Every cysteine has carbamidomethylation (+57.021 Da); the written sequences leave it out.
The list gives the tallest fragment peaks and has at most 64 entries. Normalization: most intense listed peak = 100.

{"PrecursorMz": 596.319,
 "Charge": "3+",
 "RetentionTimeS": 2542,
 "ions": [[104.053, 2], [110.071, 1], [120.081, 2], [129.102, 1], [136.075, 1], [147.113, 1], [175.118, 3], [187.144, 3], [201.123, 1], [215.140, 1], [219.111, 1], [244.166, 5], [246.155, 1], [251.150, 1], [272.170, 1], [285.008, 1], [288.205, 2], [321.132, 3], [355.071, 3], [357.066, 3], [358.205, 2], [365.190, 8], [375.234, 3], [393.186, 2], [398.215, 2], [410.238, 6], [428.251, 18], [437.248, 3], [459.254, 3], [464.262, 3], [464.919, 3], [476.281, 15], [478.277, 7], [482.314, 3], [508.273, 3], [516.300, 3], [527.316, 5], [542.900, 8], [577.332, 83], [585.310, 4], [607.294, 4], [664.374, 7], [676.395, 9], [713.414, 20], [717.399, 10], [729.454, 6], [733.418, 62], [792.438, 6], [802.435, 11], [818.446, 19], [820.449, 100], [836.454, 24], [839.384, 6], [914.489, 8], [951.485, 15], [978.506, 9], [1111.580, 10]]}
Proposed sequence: LNHLVSATMSGVTTSLR
Estimated probability: 0.99
Modified residues: none
Molecular formula: C75H131N23O25S
Monoisotopic mass: 1785.9407 Da
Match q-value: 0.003
Neutral mass: 1785.935 Da
Cleavage: one end was not made by the enzyme
Order taken from the database: L1-H3, V5-S6, A7-T8
Fragment matches:
820.449	y8
577.332	y5
733.418	y7
836.454	b8
818.446	b8-H2O
951.485	y9
476.281	y4
802.435	y8-H2O
717.399	b7-H2O
676.395	y6
365.190	b3
478.277	b4
664.374	b6
375.234	y3
175.118	y1
437.248	int(HLVS)
459.254	y4-NH3
464.262	int(NHLV)
104.053	immonium M
358.205	y3-NH3
288.205	y2
201.123	int(VT)
251.150	int(HL)
110.071	immonium H

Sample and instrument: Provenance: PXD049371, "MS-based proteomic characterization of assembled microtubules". The sample was taken from Bos taurus. Sample conditions: material: assembled microtubules from brain tubulin; treatment: assembly with GDP-tubulin. The protein sample was treated with trypsin for digestion. Instrument | Q Exactive HF.